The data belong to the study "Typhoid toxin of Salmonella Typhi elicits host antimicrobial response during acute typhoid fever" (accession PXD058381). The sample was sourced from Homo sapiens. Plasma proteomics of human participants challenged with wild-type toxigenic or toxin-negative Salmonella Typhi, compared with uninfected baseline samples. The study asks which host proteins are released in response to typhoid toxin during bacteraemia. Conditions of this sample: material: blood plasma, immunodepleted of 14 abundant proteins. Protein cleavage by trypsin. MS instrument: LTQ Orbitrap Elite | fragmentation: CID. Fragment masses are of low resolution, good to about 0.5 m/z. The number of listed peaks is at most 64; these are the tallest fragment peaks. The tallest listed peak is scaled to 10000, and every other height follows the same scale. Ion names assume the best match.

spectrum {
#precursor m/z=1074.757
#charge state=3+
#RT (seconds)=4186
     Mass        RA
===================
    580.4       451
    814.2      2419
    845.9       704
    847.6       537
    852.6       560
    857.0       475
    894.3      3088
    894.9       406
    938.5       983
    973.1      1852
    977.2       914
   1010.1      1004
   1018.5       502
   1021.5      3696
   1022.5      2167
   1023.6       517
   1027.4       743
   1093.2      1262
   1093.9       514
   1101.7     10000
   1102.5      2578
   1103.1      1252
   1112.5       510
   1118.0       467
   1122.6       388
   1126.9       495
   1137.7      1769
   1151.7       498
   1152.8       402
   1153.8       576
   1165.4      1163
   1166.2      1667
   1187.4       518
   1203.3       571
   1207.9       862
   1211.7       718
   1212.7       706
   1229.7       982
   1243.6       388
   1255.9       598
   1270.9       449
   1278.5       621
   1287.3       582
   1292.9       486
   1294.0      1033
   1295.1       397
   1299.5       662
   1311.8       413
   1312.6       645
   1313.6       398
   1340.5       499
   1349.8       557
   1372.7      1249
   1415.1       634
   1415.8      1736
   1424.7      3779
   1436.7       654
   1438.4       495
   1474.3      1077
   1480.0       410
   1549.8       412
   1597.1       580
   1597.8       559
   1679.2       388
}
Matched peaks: [(580.4, "y5"), (814.2, "y14^2"), (847.6, "b15^2"), (894.3, "y15^2"), (973.1, "y17^2"), (1021.5, "b9"), (1022.5, "b9 13C"), (1101.7, "y19^2"), (1165.4, "y21^2"), (1229.7, "y22^2"), (1278.5, "b11"), (1294.0, "y23^2"), (1349.8, "b12"), (1372.7, "b24^2"), (1436.7, "b13")]
Assignment: LYVPYEQGAPC(+57.02)ASC(+57.02)PDNC(+57.02)DDGLC(+57.02)TN(+0.98)GC(+57.02)K, 50% / LYVPYEQGAPC(+57.02)ASC(+57.02)PDN(+0.98)C(+57.02)DDGLC(+57.02)TNGC(+57.02)K, 40%
The fragments leave the site open.
Protein's organism: Homo sapiens | Precursor neutral mass: 3221.249 Da